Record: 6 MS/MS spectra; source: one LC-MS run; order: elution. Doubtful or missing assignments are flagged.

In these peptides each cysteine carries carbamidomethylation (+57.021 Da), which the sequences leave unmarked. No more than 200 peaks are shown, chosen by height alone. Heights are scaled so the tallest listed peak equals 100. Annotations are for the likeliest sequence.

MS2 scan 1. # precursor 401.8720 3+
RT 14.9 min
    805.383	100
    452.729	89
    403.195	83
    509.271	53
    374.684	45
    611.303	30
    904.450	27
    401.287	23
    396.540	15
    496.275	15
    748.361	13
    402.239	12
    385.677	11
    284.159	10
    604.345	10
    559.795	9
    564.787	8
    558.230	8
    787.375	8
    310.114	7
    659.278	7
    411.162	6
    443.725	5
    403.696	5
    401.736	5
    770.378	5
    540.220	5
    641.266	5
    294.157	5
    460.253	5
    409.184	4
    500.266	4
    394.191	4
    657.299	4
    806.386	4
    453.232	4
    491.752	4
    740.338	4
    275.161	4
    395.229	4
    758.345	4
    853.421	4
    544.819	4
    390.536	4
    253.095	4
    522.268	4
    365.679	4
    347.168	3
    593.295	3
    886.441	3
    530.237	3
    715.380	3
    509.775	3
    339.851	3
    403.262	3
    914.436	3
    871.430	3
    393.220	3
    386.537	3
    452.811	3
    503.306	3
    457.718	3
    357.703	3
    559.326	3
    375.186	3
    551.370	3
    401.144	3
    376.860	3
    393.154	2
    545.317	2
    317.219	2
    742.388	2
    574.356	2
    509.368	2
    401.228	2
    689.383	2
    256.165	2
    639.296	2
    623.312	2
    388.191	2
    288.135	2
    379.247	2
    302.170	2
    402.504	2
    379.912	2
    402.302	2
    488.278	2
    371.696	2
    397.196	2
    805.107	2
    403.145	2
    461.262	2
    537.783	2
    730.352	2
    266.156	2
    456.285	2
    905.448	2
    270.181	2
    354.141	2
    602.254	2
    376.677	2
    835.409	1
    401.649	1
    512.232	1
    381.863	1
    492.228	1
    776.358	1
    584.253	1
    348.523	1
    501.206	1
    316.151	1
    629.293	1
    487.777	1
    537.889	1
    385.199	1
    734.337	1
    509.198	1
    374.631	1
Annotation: y8 at 904.450; y8^2+ at 452.729; y9^2+ at 509.271; y9^3+ at 339.851; y10^2+ at 537.783; b7 at 730.352; y8-H2O at 886.441; y8-H2O^2+ at 443.725; y9-H2O^2+ at 500.266; y8^2+ isotope at 453.232; y9^2+ isotope at 509.775; y8 isotope at 905.448
Best hit: EGLMEGLGELR
Confidence: 0.75
Probably co-isolated: STLVGHDTFTK, 3+, precursor 402.54. Ions: b3 at 302.170; y3 at 395.229; y4 at 496.275; y5 at 611.303; y6 at 748.361; y7 at 805.383

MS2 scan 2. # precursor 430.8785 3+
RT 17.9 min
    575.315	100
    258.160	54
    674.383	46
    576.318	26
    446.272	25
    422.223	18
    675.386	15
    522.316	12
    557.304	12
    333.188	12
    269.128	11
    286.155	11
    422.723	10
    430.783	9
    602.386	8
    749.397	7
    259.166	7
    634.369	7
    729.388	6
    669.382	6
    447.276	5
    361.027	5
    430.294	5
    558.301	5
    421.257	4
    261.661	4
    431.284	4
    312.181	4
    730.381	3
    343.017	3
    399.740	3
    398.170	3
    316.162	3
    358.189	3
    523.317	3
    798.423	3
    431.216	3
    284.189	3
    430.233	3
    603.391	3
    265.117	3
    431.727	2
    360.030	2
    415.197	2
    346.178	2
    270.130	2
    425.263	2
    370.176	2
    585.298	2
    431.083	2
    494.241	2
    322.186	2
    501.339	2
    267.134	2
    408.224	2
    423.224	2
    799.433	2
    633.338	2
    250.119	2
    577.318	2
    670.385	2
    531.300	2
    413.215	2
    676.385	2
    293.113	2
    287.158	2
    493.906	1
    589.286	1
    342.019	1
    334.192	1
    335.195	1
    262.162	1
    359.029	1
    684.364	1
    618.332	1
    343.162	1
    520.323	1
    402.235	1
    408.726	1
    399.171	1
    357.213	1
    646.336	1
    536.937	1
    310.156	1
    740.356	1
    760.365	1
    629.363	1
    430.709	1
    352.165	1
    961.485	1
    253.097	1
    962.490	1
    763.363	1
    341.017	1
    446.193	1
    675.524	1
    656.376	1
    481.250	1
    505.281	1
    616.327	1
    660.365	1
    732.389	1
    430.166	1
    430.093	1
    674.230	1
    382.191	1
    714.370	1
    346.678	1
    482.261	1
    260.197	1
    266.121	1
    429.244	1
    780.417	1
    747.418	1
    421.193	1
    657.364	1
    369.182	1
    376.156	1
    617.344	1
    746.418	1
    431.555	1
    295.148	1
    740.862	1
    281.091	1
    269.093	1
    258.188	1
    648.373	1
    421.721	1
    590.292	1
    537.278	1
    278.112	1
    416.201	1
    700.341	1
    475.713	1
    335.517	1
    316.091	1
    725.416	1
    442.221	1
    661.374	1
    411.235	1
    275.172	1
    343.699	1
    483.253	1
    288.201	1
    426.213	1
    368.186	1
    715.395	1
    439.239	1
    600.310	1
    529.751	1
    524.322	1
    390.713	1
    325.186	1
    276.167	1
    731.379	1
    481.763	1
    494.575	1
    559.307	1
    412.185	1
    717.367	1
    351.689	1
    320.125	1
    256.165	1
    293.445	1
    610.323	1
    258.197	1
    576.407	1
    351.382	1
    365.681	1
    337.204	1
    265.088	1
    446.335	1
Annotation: y2 at 312.181; y3 at 425.263; y4 at 522.316; y4^2+ at 261.661; y5 at 669.382; y6 at 798.423; y7 at 961.485; y7^2+ at 481.250; y2-NH3 at 295.148; y4-NH3 at 505.281; y6-H2O at 780.417; y6-H2O^2+ at 390.713; y8-NH3^2+ at 529.751; y4^2+ isotope at 262.162; y4 isotope at 523.317; y4 2nd isotope at 524.322; y5 isotope at 670.385; y6 isotope at 799.433; y7 isotope at 962.490
Best hit: AGSNYEFPIHR
Confidence: 0.90
Probably co-isolated: WVELSAR, 2+, precursor 430.73. Ions: b2 at 286.155; y3 at 333.188; b3 at 415.197; y4 at 446.272; y5 at 575.315; y6 at 674.383

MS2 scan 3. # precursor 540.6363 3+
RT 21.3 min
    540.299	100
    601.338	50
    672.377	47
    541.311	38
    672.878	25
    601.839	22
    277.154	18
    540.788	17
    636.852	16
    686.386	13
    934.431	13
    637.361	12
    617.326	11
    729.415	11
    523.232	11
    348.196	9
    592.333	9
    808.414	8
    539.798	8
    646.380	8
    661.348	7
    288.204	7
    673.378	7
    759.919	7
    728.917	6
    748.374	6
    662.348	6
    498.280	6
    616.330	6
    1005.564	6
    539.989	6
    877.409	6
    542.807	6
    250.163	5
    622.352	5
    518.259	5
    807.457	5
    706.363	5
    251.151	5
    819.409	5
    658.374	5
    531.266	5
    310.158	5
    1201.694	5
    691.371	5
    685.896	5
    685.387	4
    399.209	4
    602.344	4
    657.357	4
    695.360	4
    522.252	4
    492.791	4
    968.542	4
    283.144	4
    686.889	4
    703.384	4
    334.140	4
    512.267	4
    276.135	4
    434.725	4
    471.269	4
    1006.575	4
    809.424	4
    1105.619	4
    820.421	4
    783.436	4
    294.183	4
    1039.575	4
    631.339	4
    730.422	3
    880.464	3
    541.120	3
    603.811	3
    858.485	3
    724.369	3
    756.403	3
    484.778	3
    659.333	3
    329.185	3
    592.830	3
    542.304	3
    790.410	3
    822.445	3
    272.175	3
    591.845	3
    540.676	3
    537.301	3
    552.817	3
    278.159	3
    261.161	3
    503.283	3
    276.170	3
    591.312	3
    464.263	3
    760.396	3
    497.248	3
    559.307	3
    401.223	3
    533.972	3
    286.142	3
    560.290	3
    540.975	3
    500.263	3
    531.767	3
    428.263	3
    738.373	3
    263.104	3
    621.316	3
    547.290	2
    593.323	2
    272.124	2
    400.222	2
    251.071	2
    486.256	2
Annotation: y9 at 858.485; y10 at 1005.564; y10^2+ at 503.283; y11^2+ at 552.817; y12 at 1201.694; y12^2+ at 601.338; y13^2+ at 636.852; y14^2+ at 672.377; y15^2+ at 728.917; b2 at 277.154; b3 at 348.196; b13^2+ at 658.374; y8-H2O at 783.436; y12-H2O^2+ at 592.333; b4-H2O at 401.223; b5-H2O at 498.280; b2 isotope at 278.159; y12-H2O^2+ isotope at 592.830; y12^2+ isotope at 601.839; y12^2+ 2nd isotope at 602.344; y14^2+ isotope at 672.878; y14^2+ 2nd isotope at 673.378; y15^2+ isotope at 729.415; y10 isotope at 1006.575
Best hit: YLAAPVFGRPTAAASK
Confidence: 0.99
Probably co-isolated: FGEMVDDLR, 2+, precursor 541.25. Ions: y2 at 288.204; b3 at 334.140; y4 at 518.259; y5 at 617.326; y6 at 748.374; y7 at 877.409; y8 at 934.431

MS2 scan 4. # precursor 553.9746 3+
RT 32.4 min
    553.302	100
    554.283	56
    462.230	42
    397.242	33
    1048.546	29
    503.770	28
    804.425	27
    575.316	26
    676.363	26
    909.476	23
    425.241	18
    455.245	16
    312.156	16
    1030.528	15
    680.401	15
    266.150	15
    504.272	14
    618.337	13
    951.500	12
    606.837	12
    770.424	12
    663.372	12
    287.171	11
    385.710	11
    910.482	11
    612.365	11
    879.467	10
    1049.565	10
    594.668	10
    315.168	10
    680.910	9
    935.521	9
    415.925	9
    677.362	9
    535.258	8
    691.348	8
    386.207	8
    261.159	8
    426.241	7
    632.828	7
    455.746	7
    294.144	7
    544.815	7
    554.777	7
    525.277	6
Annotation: y4 at 462.230; y5 at 575.316; y6 at 676.363; y8 at 804.425; y9 at 951.500; y10 at 1048.546; b7 at 612.365; y10-H2O at 1030.528; internal LSGG at 315.168; y6 isotope at 677.362
Best hit: ALSGGILPFGATLASER
Confidence: 0.90

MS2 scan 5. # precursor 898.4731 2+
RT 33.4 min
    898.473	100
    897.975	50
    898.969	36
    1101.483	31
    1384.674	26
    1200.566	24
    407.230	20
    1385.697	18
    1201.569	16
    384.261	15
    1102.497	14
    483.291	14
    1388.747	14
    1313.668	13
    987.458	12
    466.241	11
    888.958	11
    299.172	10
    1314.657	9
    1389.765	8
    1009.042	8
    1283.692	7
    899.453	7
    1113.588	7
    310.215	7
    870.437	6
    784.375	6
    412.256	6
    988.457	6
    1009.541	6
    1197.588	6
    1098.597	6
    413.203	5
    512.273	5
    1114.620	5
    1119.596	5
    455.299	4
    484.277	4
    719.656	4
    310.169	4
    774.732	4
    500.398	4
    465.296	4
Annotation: y4 at 466.241; y9 at 987.458; y10 at 1101.483; y11 at 1200.566; y12 at 1313.668; y13 at 1384.674; b4 at 299.172; b5 at 412.256; b6 at 483.291; b12 at 1114.620; a5 at 384.261; a6 at 455.299; parent^2+ at 898.473; parent^2+ isotope at 898.969; y9 isotope at 988.457; y11 isotope at 1201.569
Best hit: AGLGIALVNGFTTDGAYR
Confidence: 0.90

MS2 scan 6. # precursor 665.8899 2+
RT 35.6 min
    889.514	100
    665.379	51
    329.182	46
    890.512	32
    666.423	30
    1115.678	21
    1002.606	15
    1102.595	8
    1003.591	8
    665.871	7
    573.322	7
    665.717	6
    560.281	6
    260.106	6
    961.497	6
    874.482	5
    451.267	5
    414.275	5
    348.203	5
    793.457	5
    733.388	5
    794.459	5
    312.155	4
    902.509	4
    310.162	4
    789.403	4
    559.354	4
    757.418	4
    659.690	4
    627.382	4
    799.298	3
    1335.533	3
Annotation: y3 at 451.267; y7 at 889.514; y8 at 1002.606; y9 at 1115.678; b3 at 329.182; b3-NH3 at 312.155; y7 isotope at 890.512
Best hit: SQLLPLIDLYR
Confidence: 0.90

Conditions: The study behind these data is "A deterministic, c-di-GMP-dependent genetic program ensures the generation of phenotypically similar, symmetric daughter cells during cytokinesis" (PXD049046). Sample origin: Myxococcus xanthus. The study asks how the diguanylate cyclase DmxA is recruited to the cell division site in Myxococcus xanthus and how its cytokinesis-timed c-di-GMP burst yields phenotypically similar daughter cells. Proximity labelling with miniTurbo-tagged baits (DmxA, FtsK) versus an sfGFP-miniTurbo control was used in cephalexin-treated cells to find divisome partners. Sample conditions: material: cells; treatment: biotin 100 µM and cephalexin 35 µg/ml; time: 4 h; medium: 1% CTT liquid medium; extract: streptavidin enrichment of biotinylated proteins, on-bead tryptic digest. The peptides come from proteins digested with trypsin. Run on Orbitrap Exploris 480, fragmented with HCD.